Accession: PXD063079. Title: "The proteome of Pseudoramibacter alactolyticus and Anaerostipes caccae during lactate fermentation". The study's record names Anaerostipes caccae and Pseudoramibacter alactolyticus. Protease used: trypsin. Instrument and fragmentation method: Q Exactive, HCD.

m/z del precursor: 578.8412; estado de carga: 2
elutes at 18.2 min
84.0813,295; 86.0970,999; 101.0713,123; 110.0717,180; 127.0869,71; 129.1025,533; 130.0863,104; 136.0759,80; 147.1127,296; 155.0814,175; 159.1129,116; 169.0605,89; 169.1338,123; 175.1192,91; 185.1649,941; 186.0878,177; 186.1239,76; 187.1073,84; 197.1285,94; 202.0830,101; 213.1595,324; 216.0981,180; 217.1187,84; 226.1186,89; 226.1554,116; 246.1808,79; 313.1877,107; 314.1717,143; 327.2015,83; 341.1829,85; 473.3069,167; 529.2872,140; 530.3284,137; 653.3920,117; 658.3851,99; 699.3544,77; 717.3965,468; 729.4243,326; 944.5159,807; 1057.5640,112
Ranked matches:
- VISQAQGNIVK [0.99]
Modifications: none; Chemical formula: C50H89N15O16; Theoretical neutral mass: 1155.6612 Da; Share of listed intensity explained: 67%; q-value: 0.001; Neutral mass: 1155.668 Da; Order not shown by the fragments: V1-I2, S3-Q4, N8-I9
Fragment ions: {"147.1127": "y1", "246.1808": "y2", "473.3069": "y4", "530.3284": "y5", "658.3851": "y6", "729.4243": "y7", "944.5159": "y9", "213.1595": "b2", "129.1025": "y1-H2O", "130.0863": "y1-NH3", "185.1649": "a2", "186.0878": "int. QG", "216.0981": "int. SQ", "327.2015": "int. NIV", "84.0813": "imm(K-NH3)", "86.0970": "imm(L/I)", "101.0713": "imm(Q)"}